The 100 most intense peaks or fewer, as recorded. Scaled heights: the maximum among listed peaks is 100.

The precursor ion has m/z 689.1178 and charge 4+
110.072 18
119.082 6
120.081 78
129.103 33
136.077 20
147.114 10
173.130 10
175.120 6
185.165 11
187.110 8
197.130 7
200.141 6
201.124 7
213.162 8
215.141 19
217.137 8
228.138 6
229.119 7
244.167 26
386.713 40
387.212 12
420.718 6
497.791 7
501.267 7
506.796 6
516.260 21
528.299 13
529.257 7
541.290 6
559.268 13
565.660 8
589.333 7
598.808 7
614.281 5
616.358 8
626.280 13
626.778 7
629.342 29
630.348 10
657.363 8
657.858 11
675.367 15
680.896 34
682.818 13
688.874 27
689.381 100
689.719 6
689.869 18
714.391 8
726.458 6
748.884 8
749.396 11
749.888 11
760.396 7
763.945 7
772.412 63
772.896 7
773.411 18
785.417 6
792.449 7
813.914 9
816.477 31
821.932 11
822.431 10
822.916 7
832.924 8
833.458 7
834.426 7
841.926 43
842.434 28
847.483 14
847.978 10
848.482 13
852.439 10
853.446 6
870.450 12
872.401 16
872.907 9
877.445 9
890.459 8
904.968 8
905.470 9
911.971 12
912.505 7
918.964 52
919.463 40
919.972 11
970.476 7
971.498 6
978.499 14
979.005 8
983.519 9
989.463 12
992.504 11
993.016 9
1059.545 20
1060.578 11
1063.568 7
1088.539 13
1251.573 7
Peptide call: RFPDLPGSLQVAYIHPQMEQWIK
Confidence: 90%
Molecular formula: C128H193N33O33S | Theoretical neutral mass: 2752.4159 Da | Error: +9.5 ppm | Matched intensity: 26% | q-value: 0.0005 | Protein: Uncharacterized protein (DEACI_1895, A0A8S0WY20) | Residues: 151-173 | Species: Acididesulfobacillus acetoxydans | Neutral mass: 2752.442 Da | Order not shown by the fragments: R1-D4, P6-S8, A12-I14, P16-Q17, M18-I22
Ion assignments:
Imm-H 110.072
Imm-F 120.081
y1-H2O 129.103
Imm-Y 136.077
y1 147.114
b4 516.260
y9++ 598.808
b5 629.342
b5 iso1 630.348
y12++ 772.412
y13++ 821.932
y13++ iso1 822.431
y6 834.426
b8-H2O 852.439
b8-H2O iso1 853.446
b8 870.450
y14-NH3++ 877.445
b9 983.519
y8 1059.545

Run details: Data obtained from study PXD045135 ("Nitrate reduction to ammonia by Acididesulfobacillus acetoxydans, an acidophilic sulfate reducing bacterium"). Material from Acididesulfobacillus acetoxydans was analysed. The sample: strain: DSM 29876; material: cells; medium: anoxic basal medium with glycerol and yeast extract; time: mid-exponential phase; treatment: nitrate as electron acceptor (20 mM nitrate). The digest was prepared with trypsin. How were the spectra acquired? On Orbitrap Exploris 480, using HCD.